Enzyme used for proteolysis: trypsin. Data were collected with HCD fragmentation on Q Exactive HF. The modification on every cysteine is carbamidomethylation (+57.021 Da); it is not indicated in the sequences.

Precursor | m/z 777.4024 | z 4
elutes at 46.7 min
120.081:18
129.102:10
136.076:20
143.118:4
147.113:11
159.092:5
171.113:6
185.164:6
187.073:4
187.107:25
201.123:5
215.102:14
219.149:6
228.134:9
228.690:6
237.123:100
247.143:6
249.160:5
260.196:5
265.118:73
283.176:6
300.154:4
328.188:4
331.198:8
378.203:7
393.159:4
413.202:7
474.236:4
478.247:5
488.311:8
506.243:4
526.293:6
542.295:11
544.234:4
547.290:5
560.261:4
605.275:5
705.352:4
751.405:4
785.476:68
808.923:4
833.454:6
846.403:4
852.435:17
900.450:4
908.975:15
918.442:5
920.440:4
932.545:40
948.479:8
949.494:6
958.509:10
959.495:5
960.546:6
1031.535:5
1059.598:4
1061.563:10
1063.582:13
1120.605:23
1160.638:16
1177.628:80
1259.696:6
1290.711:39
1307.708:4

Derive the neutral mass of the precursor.
3105.580 Da. Working: subtract the proton mass 1.00728 from the m/z, then multiply by 4.

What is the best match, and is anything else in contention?
DVIGEVSYGASLVLSDNQVVIDKYPNPSK (prob. 0.99)

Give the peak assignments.
147.11 -> y1, 331.20 -> y3, 542.30 -> y5, 705.35 -> y6, 833.45 -> y7, 948.48 -> y8, 1061.56 -> y9, 1160.64 -> y10, 1259.70 -> y11, 751.41 -> y13 2+, 808.92 -> y14 2+, 852.44 -> y15 2+, 908.98 -> y16 2+, 958.51 -> y17 2+, 215.10 -> b2, 328.19 -> b3, 920.44 -> b9, 129.10 -> y1-H2O, 900.45 -> y16-NH3 2+, 949.49 -> y17-H2O 2+, 187.11 -> a2, 300.15 -> IGE internal, 136.08 -> imm Y

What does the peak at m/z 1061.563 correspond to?
m/z 1061.563, ion y9, the last 9 residues (IDKYPNPSK), charge 1+.

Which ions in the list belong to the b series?
b2, b3 and b9.

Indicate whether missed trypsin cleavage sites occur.
Missed after K23; count 1.

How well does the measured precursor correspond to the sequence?
The theoretical m/z is 777.4040, which gives an error of -2.1 ppm.